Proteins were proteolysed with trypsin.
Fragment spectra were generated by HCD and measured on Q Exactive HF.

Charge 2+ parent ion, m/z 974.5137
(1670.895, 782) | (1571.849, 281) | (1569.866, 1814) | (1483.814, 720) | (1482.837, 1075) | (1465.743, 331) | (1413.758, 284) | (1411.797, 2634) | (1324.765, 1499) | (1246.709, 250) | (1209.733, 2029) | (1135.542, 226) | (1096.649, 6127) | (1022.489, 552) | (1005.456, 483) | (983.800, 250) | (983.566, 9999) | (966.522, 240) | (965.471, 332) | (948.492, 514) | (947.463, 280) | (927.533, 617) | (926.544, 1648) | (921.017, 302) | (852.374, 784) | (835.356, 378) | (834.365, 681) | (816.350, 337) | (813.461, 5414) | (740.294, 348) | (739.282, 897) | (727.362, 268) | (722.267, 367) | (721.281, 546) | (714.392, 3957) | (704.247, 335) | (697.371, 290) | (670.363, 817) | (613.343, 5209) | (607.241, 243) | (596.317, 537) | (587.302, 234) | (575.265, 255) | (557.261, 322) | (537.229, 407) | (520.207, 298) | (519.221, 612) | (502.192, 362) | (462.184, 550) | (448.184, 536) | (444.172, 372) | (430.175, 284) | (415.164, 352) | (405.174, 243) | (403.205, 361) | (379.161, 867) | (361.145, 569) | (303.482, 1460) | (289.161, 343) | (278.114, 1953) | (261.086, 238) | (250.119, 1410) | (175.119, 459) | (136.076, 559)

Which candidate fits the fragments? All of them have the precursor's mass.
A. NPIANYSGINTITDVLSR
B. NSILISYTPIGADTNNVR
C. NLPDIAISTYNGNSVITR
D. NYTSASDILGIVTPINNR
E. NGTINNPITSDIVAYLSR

Selected: D, NYTSASDILGIVTPINNR. Matches (b and y ions) = 1 for A, 1 for B, 1 for C, 22 for D and 1 for E.

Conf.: almost certain
Marked peaks:
175.119 y1
289.161 y2
403.205 y3
613.343 y5
714.392 y6
813.461 y7
926.544 y8
983.566 y9
1096.649 y10
1209.733 y11
1324.765 y12
1411.797 y13
1482.837 y14
1569.866 y15
1670.895 y16
278.114 b2
379.161 b3
537.229 b5
739.282 b7
852.374 b8
965.471 b9
1022.489 b10
596.317 y5-NH3
697.371 y6-NH3
966.522 y9-NH3
261.086 b2-NH3
361.145 b3-H2O
448.184 b4-H2O
519.221 b5-H2O
520.207 b5-NH3
607.241 b6-NH3
721.281 b7-H2O
722.267 b7-NH3
834.365 b8-H2O
835.356 b8-NH3
947.463 b9-H2O
1005.456 b10-NH3
250.119 a2
136.076 immonium Y